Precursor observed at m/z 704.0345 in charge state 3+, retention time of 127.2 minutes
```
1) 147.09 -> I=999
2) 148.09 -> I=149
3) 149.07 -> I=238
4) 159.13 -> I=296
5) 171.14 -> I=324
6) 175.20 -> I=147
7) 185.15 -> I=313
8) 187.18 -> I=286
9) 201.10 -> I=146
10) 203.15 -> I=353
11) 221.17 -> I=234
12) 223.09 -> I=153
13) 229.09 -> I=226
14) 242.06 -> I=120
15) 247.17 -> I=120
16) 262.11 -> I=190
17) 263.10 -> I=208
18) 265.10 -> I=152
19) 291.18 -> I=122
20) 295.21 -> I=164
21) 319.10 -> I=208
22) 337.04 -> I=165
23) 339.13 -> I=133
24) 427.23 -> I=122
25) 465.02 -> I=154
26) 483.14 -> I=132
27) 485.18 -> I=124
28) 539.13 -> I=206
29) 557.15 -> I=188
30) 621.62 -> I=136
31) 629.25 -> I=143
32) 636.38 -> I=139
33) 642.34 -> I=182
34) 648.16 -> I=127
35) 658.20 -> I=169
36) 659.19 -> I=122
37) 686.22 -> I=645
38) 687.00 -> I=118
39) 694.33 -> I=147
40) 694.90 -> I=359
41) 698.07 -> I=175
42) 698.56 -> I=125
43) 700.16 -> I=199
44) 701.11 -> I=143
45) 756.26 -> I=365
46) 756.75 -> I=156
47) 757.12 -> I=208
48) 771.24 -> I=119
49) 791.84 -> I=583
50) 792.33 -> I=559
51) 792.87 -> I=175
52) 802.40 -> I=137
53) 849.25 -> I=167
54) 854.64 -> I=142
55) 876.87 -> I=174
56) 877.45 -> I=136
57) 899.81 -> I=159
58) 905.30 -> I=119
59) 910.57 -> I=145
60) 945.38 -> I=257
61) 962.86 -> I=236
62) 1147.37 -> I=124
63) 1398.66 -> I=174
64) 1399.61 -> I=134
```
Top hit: GENGGLALDYDYALLELKR - 99%
PTMs: none
Theoretical neutral mass: 2109.0742 Da
Error: +3.5 ppm
Intensity explained: 24%
Measured neutral mass: 2109.082 Da
Marked peaks:
```
1) 147.09 -> I=999 <none>
2) 148.09 -> I=149 <none>
3) 149.07 -> I=238 <none>
4) 159.13 -> I=296 <a2>
5) 171.14 -> I=324 <none>
6) 175.20 -> I=147 <y1>
7) 185.15 -> I=313 <none>
8) 187.18 -> I=286 <b2>
9) 201.10 -> I=146 <none>
10) 203.15 -> I=353 <none>
11) 221.17 -> I=234 <none>
12) 223.09 -> I=153 <none>
13) 229.09 -> I=226 <none>
14) 242.06 -> I=120 <none>
15) 247.17 -> I=120 <none>
16) 262.11 -> I=190 <none>
17) 263.10 -> I=208 <none>
18) 265.10 -> I=152 <none>
19) 291.18 -> I=122 <none>
20) 295.21 -> I=164 <none>
21) 319.10 -> I=208 <none>
22) 337.04 -> I=165 <none>
23) 339.13 -> I=133 <none>
24) 427.23 -> I=122 <none>
25) 465.02 -> I=154 <none>
26) 483.14 -> I=132 <none>
27) 485.18 -> I=124 <none>
28) 539.13 -> I=206 <none>
29) 557.15 -> I=188 <none>
30) 621.62 -> I=136 <none>
31) 629.25 -> I=143 <none>
32) 636.38 -> I=139 <none>
33) 642.34 -> I=182 <y10 2+ or y17 3+>
34) 648.16 -> I=127 <none>
35) 658.20 -> I=169 <y5>
36) 659.19 -> I=122 <none>
37) 686.22 -> I=645 <none>
38) 687.00 -> I=118 <none>
39) 694.33 -> I=147 <b8-H2O>
40) 694.90 -> I=359 <none>
41) 698.07 -> I=175 <precursor-H2O 3+>
42) 698.56 -> I=125 <none>
43) 700.16 -> I=199 <y11 2+>
44) 701.11 -> I=143 <none>
45) 756.26 -> I=365 <y12 2+>
46) 756.75 -> I=156 <none>
47) 757.12 -> I=208 <none>
48) 771.24 -> I=119 <none>
49) 791.84 -> I=583 <y13 2+>
50) 792.33 -> I=559 <none>
51) 792.87 -> I=175 <none>
52) 802.40 -> I=137 <none>
53) 849.25 -> I=167 <none>
54) 854.64 -> I=142 <none>
55) 876.87 -> I=174 <y15 2+>
56) 877.45 -> I=136 <none>
57) 899.81 -> I=159 <none>
58) 905.30 -> I=119 <none>
59) 910.57 -> I=145 <none>
60) 945.38 -> I=257 <none>
61) 962.86 -> I=236 <y17 2+>
62) 1147.37 -> I=124 <none>
63) 1398.66 -> I=174 <y11>
64) 1399.61 -> I=134 <y11 iso1>
```

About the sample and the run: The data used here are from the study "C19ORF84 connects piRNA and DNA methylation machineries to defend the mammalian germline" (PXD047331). This one is from Mus musculus. Digest: trypsin. Instrument and fragmentation method: Orbitrap Fusion Lumos, HCD. Fragment m/z values are accurate only to about 0.5.